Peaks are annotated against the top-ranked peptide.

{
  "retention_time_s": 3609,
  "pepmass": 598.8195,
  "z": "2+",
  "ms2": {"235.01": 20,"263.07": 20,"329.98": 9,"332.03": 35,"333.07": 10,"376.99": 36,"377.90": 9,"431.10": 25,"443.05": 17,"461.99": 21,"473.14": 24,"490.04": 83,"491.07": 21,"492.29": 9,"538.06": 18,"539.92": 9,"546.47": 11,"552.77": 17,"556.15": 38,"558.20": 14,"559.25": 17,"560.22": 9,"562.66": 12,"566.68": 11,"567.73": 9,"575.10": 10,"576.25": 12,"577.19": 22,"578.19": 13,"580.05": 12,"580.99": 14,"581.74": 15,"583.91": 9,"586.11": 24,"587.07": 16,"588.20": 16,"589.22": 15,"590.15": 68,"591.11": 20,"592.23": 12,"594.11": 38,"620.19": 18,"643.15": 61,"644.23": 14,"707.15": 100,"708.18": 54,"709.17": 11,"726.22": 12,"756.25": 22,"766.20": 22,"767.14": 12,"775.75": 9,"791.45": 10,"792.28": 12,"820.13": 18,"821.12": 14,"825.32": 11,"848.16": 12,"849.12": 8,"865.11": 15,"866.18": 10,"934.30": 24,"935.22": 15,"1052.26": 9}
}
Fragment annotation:
235.01 a2
263.07 b2
332.03 y3
376.99 b3
377.90 b3 13C
431.10 y4
461.99 a4
473.14 b4-NH3
490.04 b4
491.07 b4 13C
586.11 b5-NH3
594.11 y5
707.15 y6
708.18 y6 13C
766.20 b6
767.14 b6 13C
934.30 y8
935.22 y8 13C
Peptide matches: {"DFNLIYVGQK": "near certain, 99%"}
Chemical formula: C56H85N13O16; Calculated monoisotopic mass: 1195.6237 Da; Matched intensity: 44%; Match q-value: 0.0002; Precursor neutral mass: 1195.624 Da

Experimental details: The digest was prepared with trypsin. The peptide ions were fragmented by CID. Expect fragment mass errors of up to 0.5 m/z.